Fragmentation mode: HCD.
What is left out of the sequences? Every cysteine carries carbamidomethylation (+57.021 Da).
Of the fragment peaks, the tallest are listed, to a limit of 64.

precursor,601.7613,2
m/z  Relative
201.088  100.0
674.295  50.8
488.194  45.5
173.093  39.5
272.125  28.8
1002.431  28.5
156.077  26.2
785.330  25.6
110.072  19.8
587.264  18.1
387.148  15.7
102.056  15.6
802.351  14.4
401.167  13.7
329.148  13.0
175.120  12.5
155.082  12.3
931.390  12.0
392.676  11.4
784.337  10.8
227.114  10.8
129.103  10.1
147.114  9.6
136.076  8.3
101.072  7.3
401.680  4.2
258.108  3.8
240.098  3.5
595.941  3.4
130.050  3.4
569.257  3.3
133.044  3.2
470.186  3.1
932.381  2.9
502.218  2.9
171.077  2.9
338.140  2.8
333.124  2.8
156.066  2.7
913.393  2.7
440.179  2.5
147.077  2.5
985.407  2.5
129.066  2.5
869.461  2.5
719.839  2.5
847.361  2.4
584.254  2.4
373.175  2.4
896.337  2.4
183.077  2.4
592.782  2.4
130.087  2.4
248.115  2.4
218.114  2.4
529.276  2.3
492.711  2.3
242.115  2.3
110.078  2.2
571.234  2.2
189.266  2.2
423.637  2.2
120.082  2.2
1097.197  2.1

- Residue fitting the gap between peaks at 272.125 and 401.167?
  The interval measures 129.042 and matches glutamate (E), residue mass 129.043.

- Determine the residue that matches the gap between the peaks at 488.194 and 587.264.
  Difference 99.070, in line with valine (V) (residue mass 99.068).

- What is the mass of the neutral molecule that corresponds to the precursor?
  1201.508 Da [(m/z − 1.00728) × 2].

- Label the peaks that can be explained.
  y1 156.077, y2 227.114, y3 387.148, y4 488.194, y5 587.264, y6 674.295, y7 802.351, y7++ 401.680, y8 931.390, y9 1002.431, b2 201.088, b3 272.125, b4 401.167, y4-H2O 470.186, y5-H2O 569.257, y7-H2O 784.337, y7-NH3 785.330, y7-H2O++ 392.676, y8-H2O 913.393, y9-NH3 985.407, y9-H2O++ 492.711, b2-H2O 183.077, a2 173.093, a4 373.175, EQ-H2O internal 240.098, EQ internal 258.108, AEQ internal 329.148, TCA internal 333.124, immonium Q 101.072, immonium E 102.056, immonium H 110.072, immonium C(cam) 133.044

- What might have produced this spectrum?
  {"AEAEQSVTCAH": "99%"}

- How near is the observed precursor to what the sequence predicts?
  Theoretical m/z = 601.7590, thus error = +3.9 ppm.